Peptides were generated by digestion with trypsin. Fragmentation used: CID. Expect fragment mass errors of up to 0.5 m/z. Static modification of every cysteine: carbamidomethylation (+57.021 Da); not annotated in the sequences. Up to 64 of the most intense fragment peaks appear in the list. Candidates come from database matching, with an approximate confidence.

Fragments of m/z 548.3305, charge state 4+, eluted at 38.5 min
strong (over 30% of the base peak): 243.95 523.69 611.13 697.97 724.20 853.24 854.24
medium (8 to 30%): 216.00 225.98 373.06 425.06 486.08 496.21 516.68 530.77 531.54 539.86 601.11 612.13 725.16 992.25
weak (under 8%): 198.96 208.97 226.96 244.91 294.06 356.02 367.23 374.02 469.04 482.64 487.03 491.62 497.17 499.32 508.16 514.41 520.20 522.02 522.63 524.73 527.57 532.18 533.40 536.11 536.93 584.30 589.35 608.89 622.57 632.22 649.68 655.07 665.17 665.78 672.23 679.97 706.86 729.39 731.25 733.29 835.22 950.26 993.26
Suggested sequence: VPEVPKKPVPEEKPPVPVPK
Certainty: 99%
Calculated mass: 2189.2824 Da
Bonds covered: 7 of 19
Measured neutral mass: 2189.293 Da
Peaks accounted for: 243.95: y2 +PK; 496.21: y9^2; 608.89: y11^2 +PE; 835.22: y15^2; 697.97: y19^3; 425.06: b4; 601.11: b11^2; 729.39: b13^2 +EK